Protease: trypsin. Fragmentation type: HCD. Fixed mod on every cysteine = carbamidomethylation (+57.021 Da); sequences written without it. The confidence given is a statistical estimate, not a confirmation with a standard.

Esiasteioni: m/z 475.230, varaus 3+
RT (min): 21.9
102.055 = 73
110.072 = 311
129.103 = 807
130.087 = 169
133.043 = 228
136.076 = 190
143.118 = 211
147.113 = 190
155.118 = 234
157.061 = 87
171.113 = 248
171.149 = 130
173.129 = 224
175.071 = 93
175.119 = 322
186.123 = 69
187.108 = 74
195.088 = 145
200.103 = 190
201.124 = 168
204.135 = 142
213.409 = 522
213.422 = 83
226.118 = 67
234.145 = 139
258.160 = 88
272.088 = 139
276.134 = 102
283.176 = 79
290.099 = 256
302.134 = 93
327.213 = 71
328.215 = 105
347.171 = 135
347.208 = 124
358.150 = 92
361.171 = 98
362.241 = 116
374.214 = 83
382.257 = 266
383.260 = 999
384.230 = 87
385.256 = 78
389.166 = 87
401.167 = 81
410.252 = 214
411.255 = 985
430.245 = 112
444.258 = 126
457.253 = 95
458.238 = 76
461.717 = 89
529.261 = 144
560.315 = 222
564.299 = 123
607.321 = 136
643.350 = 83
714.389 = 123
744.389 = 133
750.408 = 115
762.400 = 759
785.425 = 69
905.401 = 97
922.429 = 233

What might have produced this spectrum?
- LSSDVCPTSDKSK (99%)

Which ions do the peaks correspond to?
129.10 (y1-H2O) | 130.09 (y1-NH3) | 133.04 (imm(C(cam))) | 147.11 (y1) | 173.13 (a2) | 201.12 (b2) | 234.15 (y2) | 362.24 (y3) | 461.72 (y8++) | 564.30 (y5) | 744.39 (y7-H2O) | 762.40 (y7) | 905.40 (y8-NH3) | 922.43 (y8)